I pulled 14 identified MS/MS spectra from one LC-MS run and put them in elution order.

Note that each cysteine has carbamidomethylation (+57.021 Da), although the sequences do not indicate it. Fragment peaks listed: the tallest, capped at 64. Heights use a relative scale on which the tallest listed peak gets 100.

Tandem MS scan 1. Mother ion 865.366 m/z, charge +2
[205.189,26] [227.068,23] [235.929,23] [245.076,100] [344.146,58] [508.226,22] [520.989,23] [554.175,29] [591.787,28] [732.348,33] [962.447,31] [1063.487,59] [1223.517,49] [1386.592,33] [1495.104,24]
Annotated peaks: 732.348 [y6], 962.447 [y8 +TE], 1063.487 [y9 +T], 1223.517 [y10 +C], 1386.592 [y11 +Y], 245.076 [b2 +ED], 344.146 [b3 +V], 227.068 [b2-H2O]
Candidate: EDVYCTTENNEVEK, probability 0.90
Mods: only the fixed ones
Cleavages seen: 6 of 13
Stretches of unproven order: E1-D2, T7-E8, N9-K14

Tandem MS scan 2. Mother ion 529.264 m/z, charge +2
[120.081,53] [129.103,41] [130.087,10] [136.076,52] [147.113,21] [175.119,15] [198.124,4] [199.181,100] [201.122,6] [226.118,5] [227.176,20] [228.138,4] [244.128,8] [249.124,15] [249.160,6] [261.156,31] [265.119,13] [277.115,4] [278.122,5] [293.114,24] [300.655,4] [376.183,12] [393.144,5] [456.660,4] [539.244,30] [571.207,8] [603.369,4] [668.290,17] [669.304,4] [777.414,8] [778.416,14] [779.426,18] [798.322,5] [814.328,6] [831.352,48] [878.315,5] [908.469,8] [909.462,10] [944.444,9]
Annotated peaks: 147.113 [y1 +K], 261.156 [y2 +N], 376.183 [y3 +D], 539.244 [y4 +Y], 668.290 [y5 +E], 831.352 [y6 +Y], 944.444 [y7 +I], 227.176 [b2 +LI], 129.103 [y1-H2O], 130.087 [y1-NH3], 244.128 [y2-NH3], 814.328 [y6-NH3], 199.181 [a2], 265.119 [internal YE-CO], 293.114 [internal YE], 393.144 [internal YDN], 571.207 [internal YEYD], 136.076 [imm(Y)]
Candidate: LIYEYDNK, probability 0.99
Mods: none
Cleavages seen: 7 of 7
Stretches of unproven order: none

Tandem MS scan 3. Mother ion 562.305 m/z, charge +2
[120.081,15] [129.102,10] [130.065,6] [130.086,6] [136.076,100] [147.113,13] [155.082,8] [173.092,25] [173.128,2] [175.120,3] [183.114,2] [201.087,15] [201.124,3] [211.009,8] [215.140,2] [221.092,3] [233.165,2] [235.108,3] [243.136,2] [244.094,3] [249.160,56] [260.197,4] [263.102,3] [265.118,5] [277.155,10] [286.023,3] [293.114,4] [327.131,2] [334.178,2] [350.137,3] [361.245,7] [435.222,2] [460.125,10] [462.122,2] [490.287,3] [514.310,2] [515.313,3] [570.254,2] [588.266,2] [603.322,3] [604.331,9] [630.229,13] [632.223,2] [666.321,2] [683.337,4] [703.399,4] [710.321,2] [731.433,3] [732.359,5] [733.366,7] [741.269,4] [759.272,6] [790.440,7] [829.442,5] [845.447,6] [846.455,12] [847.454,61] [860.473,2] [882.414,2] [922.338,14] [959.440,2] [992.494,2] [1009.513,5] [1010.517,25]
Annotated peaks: 147.113 [y1 +K], 260.197 [y2 +L], 361.245 [y3 +T], 490.287 [y4 +E], 604.331 [y5 +N], 703.399 [y6 +V], 790.440 [y7 +S], 847.454 [y8 +G], 1010.517 [y9 +Y], 277.155 [b2 +IY], 334.178 [b3 +G], 129.102 [y1-H2O], 130.086 [y1-NH3], 829.442 [y8-H2O], 249.160 [a2], 215.140 [internal TL], 221.092 [internal YG], 244.094 [internal NE], 136.076 [imm(Y)]
Candidate: IYGSVNETLK, probability 0.99
Mods: none
Cleavages seen: 9 of 9
Stretches of unproven order: none

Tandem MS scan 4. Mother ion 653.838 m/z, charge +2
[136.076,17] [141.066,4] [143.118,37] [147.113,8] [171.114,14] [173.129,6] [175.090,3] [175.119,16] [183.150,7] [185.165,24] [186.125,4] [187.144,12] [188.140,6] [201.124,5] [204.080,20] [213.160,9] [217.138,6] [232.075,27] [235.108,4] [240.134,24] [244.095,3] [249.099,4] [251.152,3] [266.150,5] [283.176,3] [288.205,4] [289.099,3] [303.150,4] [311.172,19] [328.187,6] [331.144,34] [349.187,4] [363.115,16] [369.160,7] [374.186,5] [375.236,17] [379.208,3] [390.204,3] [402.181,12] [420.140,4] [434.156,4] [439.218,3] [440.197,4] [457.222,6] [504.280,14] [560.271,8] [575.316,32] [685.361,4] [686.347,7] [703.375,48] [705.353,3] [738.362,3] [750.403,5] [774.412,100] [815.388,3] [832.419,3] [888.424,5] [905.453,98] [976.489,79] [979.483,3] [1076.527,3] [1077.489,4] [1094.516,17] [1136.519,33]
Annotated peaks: 147.113 [y1 +K], 390.204 [y3 +NE], 832.419 [y7], 979.483 [y8 +F], 1094.516 [y9 +D], 213.160 [b2 +LV], 328.187 [b3 +D], 686.347 [y6-H2O], 815.388 [y7-NH3], 1077.489 [y9-NH3], 185.165 [a2]
Candidate: LVDFQNSLNEK, probability 0.90
Mods: none
Cleavages seen: 5 of 10
Stretches of unproven order: L1-V2, Q5-L8, N9-E10

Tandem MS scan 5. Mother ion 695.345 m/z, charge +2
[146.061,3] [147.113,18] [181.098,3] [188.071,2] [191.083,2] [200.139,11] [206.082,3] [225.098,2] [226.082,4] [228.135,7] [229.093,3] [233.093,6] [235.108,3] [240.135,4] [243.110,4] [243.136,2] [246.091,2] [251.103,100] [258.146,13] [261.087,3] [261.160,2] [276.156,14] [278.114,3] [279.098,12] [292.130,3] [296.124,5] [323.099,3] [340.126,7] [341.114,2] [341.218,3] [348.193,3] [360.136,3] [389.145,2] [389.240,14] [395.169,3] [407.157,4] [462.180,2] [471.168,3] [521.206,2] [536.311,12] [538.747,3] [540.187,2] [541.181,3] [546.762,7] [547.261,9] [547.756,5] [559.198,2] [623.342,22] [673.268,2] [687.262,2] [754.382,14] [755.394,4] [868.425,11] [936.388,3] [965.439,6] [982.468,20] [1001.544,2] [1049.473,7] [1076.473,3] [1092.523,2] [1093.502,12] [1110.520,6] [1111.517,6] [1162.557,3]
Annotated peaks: 147.113 [y1 +K], 936.388 [y7], 1049.473 [y8 +L], 1162.557 [y9 +I], 228.135 [b2 +NL], 341.218 [b3 +I], 200.139 [a2]
Candidate: NLILNDMEHYK, probability 0.90
Mods: none
Cleavages seen: 4 of 10
Stretches of unproven order: N1-L2, N5-Y10
Likely interfering peptide: DYQNNMSFLEK, 2+, precursor 694.81. Ions: 276.156 [y2], 279.098 [b2], 389.240 [y3], 407.157 [b3], 536.311 [y4], 623.342 [y5], 754.382 [y6], 868.425 [y7], 982.468 [y8], 1110.520 [y9]

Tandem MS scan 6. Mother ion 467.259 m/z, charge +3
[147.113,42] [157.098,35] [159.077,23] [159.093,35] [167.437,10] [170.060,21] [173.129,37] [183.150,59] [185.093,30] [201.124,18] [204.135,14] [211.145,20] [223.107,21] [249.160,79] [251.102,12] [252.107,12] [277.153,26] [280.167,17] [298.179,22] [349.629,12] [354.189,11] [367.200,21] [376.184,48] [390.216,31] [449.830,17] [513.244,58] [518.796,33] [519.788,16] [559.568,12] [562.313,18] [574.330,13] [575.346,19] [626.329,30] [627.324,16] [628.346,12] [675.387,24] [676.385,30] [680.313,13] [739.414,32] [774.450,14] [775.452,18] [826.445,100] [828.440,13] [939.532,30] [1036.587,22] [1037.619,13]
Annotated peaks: 147.113 [y1 +K], 376.184 [y3 +ND], 513.244 [y4 +H], 626.329 [y5 +I], 739.414 [y6 +I], 826.445 [y7 +S], 939.532 [y8 +L], 1036.587 [y9 +P], 518.796 [y9^2], 562.313 [y10^2 +S], 277.153 [b2 +IY], 574.330 [b5 +SPL], 774.450 [b7 +SI], 249.160 [a2], 157.098 [internal SP-CO], 173.129 [internal LS-CO], 183.150 [internal PL-CO], 185.093 [internal SP], 201.124 [internal LS], 211.145 [internal PL], 223.107 [internal YS-CO], 251.102 [internal YS], 280.167 [internal SPL-H2O], 298.179 [internal SPL]
Candidate: IYSPLSIIHNDK, probability 0.99
Mods: none
Cleavages seen: 9 of 11
Stretches of unproven order: I1-Y2, N10-D11

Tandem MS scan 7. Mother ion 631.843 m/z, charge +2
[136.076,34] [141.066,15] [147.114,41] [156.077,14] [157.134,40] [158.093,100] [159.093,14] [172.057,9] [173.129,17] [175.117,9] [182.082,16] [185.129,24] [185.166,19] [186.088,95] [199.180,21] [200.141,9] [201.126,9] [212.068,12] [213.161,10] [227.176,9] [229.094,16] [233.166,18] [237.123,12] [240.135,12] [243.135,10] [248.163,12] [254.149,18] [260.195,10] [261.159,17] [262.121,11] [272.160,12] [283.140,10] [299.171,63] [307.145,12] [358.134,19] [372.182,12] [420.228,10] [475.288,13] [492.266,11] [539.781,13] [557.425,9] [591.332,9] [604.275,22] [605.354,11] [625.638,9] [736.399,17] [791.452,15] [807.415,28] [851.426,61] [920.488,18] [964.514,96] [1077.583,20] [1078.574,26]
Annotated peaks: 147.114 [y1 +K], 248.163 [y2 +T], 475.288 [y4 +NI], 736.399 [y6 +NF], 851.426 [y7 +D], 964.514 [y8 +L], 1077.583 [y9 +I], 186.088 [b2 +NA], 299.171 [b3 +I], 158.093 [a2], 157.134 [internal AI-CO], 185.129 [internal AI], 199.180 [internal IL-CO], 227.176 [internal IL], 262.121 [internal NF]
Candidate: NAILDNFNITK, probability 0.99
Mods: none
Cleavages seen: 7 of 10
Stretches of unproven order: N1-A2, N6-F7, N8-I9

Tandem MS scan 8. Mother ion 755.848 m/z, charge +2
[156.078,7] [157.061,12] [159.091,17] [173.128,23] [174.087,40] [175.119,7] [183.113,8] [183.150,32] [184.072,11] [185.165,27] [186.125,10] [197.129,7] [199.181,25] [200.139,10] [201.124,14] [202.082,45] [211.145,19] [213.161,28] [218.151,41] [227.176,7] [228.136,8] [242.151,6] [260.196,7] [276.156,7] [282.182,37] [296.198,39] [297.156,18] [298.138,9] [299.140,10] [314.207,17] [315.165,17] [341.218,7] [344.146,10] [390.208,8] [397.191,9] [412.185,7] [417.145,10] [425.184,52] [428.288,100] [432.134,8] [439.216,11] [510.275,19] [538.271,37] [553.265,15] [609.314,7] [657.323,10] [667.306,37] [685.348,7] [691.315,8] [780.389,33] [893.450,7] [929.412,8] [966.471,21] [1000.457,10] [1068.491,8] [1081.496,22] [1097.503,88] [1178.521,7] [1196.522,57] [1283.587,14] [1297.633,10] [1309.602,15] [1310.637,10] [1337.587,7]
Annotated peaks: 276.156 [y2 +EK], 439.216 [y3 +Y], 553.265 [y4 +N], 667.306 [y5 +N], 780.389 [y6 +L], 966.471 [y7 +W], 1081.496 [y8 +D], 1196.522 [y9 +D], 1309.602 [y10 +I], 202.082 [b2 +NS], 315.165 [b3 +I], 1178.521 [y9-H2O], 184.072 [b2-H2O], 297.156 [b3-H2O], 298.138 [b3-NH3], 412.185 [b4-H2O], 174.087 [a2], 344.146 [internal IDD], 159.091 [imm(W)]
Candidate: NSIDDWLNNYEK, probability 0.99
Mods: none
Cleavages seen: 9 of 11
Stretches of unproven order: N1-S2, E11-K12

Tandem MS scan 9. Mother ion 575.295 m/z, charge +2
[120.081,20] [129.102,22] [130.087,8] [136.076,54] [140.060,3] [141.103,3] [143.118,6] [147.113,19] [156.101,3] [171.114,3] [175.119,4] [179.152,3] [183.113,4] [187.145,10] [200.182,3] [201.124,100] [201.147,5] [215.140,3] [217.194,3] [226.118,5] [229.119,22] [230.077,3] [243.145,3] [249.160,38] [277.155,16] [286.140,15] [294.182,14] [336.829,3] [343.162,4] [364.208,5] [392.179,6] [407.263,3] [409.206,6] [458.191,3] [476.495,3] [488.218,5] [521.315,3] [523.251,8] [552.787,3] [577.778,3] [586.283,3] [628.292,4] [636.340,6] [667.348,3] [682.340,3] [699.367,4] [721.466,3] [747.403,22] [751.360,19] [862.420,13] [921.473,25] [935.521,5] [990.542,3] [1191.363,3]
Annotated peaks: 147.113 [y1 +K], 294.182 [y2 +F], 409.206 [y3 +D], 523.251 [y4 +N], 636.340 [y5 +I], 751.360 [y6 +D], 921.473 [y8 +GI], 229.119 [b2 +DI], 286.140 [b3 +G], 129.102 [y1-H2O], 130.087 [y1-NH3], 277.155 [y2-NH3], 392.179 [y3-NH3], 201.124 [a2], 143.118 [internal IG-CO], 171.114 [internal IG], 230.077 [internal ND], 343.162 [internal DIN], 458.191 [internal DIND], 120.081 [imm(F)]
Candidate: DIGIDINDFK, probability 0.99
Mods: none
Cleavages seen: 8 of 9
Stretches of unproven order: D1-I2

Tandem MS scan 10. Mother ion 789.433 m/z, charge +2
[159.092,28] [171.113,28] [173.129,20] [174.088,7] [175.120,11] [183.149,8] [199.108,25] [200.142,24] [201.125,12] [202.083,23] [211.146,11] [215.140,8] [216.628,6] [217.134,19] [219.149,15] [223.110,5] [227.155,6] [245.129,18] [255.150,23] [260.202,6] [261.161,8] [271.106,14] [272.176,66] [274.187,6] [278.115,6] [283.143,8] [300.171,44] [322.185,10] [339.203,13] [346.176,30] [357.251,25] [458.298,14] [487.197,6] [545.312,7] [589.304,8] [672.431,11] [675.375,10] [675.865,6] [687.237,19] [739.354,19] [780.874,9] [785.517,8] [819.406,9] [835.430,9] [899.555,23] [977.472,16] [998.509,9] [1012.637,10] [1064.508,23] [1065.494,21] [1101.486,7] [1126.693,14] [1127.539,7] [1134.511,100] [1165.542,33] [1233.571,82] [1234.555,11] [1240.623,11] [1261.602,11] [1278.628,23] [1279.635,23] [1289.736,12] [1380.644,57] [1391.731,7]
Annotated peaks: 260.202 [y2 +LK], 357.251 [y3 +P], 458.298 [y4 +T], 672.431 [y6 +TI], 785.517 [y7 +L], 899.555 [y8 +N], 1012.637 [y9 +I], 1126.693 [y10 +N], 1289.736 [y11 +Y], 202.083 [b2 +NS], 271.106 [b3-H2O], 174.088 [a2]
Candidate: NSSYNINLTITPLK, probability 0.90
Mods: none
Cleavages seen: 10 of 13
Stretches of unproven order: N1-S2, T9-I10, L13-K14

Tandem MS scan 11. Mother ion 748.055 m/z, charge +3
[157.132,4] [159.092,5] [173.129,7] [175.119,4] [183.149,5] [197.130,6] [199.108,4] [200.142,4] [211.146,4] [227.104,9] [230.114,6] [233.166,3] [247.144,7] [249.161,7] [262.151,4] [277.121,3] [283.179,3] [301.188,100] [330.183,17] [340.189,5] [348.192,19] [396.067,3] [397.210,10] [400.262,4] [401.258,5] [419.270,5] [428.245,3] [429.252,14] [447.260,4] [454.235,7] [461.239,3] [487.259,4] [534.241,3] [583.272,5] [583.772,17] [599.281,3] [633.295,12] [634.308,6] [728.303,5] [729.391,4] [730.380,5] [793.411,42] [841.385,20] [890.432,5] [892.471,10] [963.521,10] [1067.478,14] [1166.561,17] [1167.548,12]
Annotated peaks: 454.235 [y4], 583.272 [y5 +E], 793.411 [y7 +PI], 397.210 [y7^2], 892.471 [y8 +V], 963.521 [y9 +A], 728.303 [b6], 841.385 [b7 +I], 1067.478 [b9 +PE], 534.241 [b9^2], 1166.561 [b10 +V], 583.772 [b10^2], 340.189 [internal EIP]
Candidate: SNHPYEIPEVIAVPIEYGSK, probability 0.90
Mods: none
Cleavages seen: 9 of 19
Stretches of unproven order: S1-E6, P8-E9, P14-I15, Y17-K20

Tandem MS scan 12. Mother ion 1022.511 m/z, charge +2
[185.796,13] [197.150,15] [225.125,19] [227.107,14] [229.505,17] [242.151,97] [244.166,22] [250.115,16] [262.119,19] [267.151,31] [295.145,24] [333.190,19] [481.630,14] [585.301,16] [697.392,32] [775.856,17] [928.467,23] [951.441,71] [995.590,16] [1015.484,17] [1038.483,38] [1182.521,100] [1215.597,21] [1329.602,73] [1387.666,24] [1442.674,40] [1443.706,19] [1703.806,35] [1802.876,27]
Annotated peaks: 951.441 [y8], 1038.483 [y9 +S], 1182.521 [y11 +GS], 1329.602 [y12 +F], 1442.674 [y13 +L], 1703.806 [y16 +GGF], 1802.876 [y17 +V], 242.151 [b2 +IQ], 225.125 [b2-NH3], 585.301 [b6-NH3], 697.392 [b7-H2O], 262.119 [internal GGF]
Candidate: IQVGGFLFGSSPEDNSYVK, probability 0.90
Mods: none
Cleavages seen: 7 of 18
Stretches of unproven order: I1-Q2, G4-F6, G9-S10, P12-K19

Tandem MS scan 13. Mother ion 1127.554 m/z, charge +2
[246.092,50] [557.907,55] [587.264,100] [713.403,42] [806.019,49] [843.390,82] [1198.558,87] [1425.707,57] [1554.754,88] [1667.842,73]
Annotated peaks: 843.390 [y7], 1425.707 [y12], 1554.754 [y13 +E], 1667.842 [y14 +I], 246.092 [b2 +NM], 587.264 [b5 +NNL]
Candidate: NMNNLIENIELLSSTEYEK, probability 0.90
Mods: none
Cleavages seen: 5 of 18
Stretches of unproven order: N1-M2, N3-L5, N8-L12, S13-K19

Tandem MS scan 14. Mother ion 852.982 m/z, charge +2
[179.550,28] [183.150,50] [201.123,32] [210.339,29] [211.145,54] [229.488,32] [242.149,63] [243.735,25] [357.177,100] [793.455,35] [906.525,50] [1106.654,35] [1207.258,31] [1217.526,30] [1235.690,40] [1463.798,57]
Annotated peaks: 793.455 [y7], 906.525 [y8 +L], 1106.654 [y10 +SI], 1235.690 [y11 +E], 1463.798 [y13 +DI], 242.149 [b2 +IQ], 357.177 [b3 +D], 201.123 [internal SI]
Candidate: IQDIESILSEAFVLK, probability 0.90
Mods: none
Cleavages seen: 6 of 14
Stretches of unproven order: I1-Q2, S6-I7, S9-K15

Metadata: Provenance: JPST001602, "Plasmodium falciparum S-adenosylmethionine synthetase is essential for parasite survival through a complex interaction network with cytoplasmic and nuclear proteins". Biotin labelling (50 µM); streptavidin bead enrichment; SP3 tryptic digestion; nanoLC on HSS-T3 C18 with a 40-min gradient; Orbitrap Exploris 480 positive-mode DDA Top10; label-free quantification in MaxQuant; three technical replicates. The sample: organism: Plasmodium falciparum; strain: NF54; extract: streptavidin pull-down of biotinylated proteins; method: nanoLC-MS/MS Orbitrap Exploris 480 DDA positive mode. Proteins were subjected to digestion with trypsin. Which fragmentation method? HCD.